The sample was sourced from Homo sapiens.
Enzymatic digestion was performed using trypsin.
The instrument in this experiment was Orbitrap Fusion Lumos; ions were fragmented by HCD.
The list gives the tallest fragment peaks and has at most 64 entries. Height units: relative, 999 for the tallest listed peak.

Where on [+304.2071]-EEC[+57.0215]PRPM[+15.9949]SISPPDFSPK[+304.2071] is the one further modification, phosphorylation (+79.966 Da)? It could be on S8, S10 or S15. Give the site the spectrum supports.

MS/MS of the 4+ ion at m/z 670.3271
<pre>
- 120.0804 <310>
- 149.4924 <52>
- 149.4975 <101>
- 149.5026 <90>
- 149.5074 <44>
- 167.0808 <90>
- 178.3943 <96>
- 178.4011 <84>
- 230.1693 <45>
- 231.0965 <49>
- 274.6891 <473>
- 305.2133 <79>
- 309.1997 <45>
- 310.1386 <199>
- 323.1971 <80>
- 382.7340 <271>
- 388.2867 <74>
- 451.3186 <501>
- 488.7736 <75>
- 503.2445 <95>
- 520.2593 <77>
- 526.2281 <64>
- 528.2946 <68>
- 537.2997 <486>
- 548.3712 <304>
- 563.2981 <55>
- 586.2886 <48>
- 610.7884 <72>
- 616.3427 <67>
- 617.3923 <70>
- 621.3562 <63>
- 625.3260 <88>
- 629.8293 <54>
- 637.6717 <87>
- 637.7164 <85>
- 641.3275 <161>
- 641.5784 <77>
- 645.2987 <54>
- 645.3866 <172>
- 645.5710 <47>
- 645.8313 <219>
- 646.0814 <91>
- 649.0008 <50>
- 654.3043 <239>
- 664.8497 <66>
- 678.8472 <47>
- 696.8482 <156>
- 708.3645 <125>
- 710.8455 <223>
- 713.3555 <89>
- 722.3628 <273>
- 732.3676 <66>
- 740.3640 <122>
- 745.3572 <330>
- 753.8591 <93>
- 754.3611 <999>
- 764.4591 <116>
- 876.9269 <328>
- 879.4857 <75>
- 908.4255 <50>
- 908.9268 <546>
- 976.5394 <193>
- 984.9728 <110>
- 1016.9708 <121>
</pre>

The modification sits at S15, so the peptide is [+304.2071]-EEC[+57.0215]PRPM[+15.9949]SISPPDFS[+79.9663]PK[+304.2071]. y7 2+ at 586.2886, b10 2+ at 754.3611 and b13 2+ at 908.9268 can be matched with the modification on S15, but not with it on S10. The site that agrees with b8 2+ at 654.3043, b10 2+ at 754.3611 and b13 2+ at 908.9268 is S15 and not S8.

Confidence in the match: confident
Peak assignments:
y1: 451.32
y2: 548.37
y2 2+: 274.69
y7 2+: 586.29
b2: 563.30
b7 2+: 610.79
b8 2+: 654.30
b9 2+: 710.85
b10 2+: 754.36
b13 2+: 908.93
y3-H3PO4: 617.39
y3-H3PO4 2+: 309.20
y4-H3PO4: 764.46
y4-H3PO4 2+: 382.73
y5-H3PO4: 879.49
y6-H3PO4: 976.54
y6-H3PO4 2+: 488.77
y7-H3PO4 2+: 537.30
b8-H2O 2+: 645.30
b10-H2O 2+: 745.36
b15-H3PO4 2+: 1016.97
parent-H3PO4 4+: 645.83
int. PPD: 310.14
immonium F: 120.08
cleaved tag: 305.21
parent-H3PO4 4+ M+1: 646.08